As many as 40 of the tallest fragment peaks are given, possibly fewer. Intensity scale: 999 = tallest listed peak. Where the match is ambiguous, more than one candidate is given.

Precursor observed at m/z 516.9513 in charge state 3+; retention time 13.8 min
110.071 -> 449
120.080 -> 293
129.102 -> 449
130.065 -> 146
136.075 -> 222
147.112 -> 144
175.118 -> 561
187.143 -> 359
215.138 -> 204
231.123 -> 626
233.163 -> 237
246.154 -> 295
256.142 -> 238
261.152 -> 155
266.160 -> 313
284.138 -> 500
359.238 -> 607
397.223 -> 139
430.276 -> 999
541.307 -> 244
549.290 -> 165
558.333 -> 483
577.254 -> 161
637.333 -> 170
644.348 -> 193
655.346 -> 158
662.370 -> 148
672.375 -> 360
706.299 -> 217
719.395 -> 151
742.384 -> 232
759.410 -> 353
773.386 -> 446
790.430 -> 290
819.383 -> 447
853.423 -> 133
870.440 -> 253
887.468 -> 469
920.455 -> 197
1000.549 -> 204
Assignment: KHPWLGASNQALAR (prob. 0.99)
Mods: none | Chemical formula: C69H109N23O18 | Theoretical neutral mass: 1547.8321 Da | Precursor mass error: -0.0 ppm | Share of listed intensity explained: 61% | Bond coverage: 11 of 13 | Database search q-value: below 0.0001 | Organism: Mus musculus | Measured neutral mass: 1547.832 Da
Peaks accounted for: 110.071 (imm. H); 175.118 (y_1); 246.154 (y_2); 256.142 (internal PW-28); 266.160 (b_2); 284.138 (internal PW); 359.238 (y_3); 397.223 (internal PWL); 430.276 (y_4); 541.307 (y_5-17); 549.290 (b_4); 558.333 (y_5); 655.346 (y_6-17); 662.370 (b_5); 672.375 (y_6); 719.395 (b_6); 742.384 (y_7-17); 759.410 (y_7); 790.430 (b_7); 870.440 (y_9-17); 887.468 (y_9); 1000.549 (y_10)

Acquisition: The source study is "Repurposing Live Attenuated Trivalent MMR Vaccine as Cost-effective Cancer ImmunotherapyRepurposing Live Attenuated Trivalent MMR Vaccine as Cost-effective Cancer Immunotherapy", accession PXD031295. Organism of origin: Mus musculus. The study tests whether intratumoral injection of the trivalent live attenuated measles, mumps and rubella vaccine controls tumors in syngeneic mouse models of hepatocellular and colorectal cancer. Subcutaneous Hepa 1-6 tumors treated with PBS or MMR were harvested at day 28, formalin-fixed and paraffin-embedded, and profiled by transcriptomics and label-free proteomics. The sample: strain: Hepa 1-6 syngeneic tumor; material: tumor tissue, formalin-fixed paraffin-embedded. Cleavage enzyme: trypsin. Mass spectrometer: Orbitrap Exploris 480.